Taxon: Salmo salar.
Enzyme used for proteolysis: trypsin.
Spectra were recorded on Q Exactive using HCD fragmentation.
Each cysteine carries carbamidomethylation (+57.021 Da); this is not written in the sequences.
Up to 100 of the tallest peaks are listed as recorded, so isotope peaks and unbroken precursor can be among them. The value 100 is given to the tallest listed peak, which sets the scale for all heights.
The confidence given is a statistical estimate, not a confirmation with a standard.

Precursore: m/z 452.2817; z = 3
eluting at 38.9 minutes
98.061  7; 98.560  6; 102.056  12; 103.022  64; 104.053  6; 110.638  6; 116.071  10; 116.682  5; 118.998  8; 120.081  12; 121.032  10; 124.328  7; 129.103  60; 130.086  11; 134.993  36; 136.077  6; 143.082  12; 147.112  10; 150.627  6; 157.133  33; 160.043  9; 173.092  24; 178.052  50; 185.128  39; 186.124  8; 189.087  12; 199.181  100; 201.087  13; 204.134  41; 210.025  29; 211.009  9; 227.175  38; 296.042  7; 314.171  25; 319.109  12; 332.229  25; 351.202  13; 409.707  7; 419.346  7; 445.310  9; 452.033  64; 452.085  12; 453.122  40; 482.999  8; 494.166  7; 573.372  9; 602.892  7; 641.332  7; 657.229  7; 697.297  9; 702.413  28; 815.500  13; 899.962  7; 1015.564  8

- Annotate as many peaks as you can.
  102.056  imm(E)
129.103  y_1-18
130.086  y_1-17
147.112  y_1
186.124  y_2-18
199.181  a_2
204.134  y_2
227.175  b_2
314.171  LAE internal
332.229  y_3
445.310  y_4
573.372  y_5
702.413  y_6
815.500  y_7

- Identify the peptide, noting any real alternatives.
  ILLAELEQLKGK
Confidence: almost certain

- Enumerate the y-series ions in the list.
  y1, y2, y3, y4, y5, y6 and y7.

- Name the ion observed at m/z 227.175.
  At m/z 227.175: b_2, corresponding to the first 2 residues (IL), charge 1+.

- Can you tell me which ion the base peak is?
  m/z 199.181 is a_2: the first 2 residues (IL), charge 1+, minus CO.